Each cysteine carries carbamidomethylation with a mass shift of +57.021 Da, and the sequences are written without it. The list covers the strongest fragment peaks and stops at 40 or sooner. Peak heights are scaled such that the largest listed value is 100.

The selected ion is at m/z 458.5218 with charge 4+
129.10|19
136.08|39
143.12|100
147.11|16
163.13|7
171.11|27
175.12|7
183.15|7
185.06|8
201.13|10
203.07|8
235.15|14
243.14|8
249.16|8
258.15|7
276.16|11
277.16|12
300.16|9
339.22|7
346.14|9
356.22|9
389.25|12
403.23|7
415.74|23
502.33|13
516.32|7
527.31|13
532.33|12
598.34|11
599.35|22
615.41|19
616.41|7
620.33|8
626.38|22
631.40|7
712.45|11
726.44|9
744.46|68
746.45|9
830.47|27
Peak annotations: 147.11: y(1) +K; 276.16: y(2) +E; 620.33: y(5) +TDK; 830.47: y(7) +PL; 415.74: y(7)++; 527.31: b(5); 626.38: b(6) +V; 129.10: y(1)-H2O; 258.15: y(2)-H2O; 136.08: imm Y
Peptide call: KPLMGVIYVPLTDKEK
Certainty: good, 90%
Modified residues: none
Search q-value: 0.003
Protein match: Protein-L-isoaspartate(D-aspartate) O-methyltransferase (PCMT1, P22061)
Species: Homo sapiens
Cleavage: one end was not made by the enzyme
Residues whose order the peaks leave open: K1-G5, I7-V9, P10-L11, T12-K14

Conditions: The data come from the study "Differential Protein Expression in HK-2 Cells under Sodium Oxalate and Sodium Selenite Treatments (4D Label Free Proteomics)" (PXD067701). Derived from Homo sapiens. The digest was prepared with trypsin. Instrument used: Q Exactive. Fragmentation used: HCD.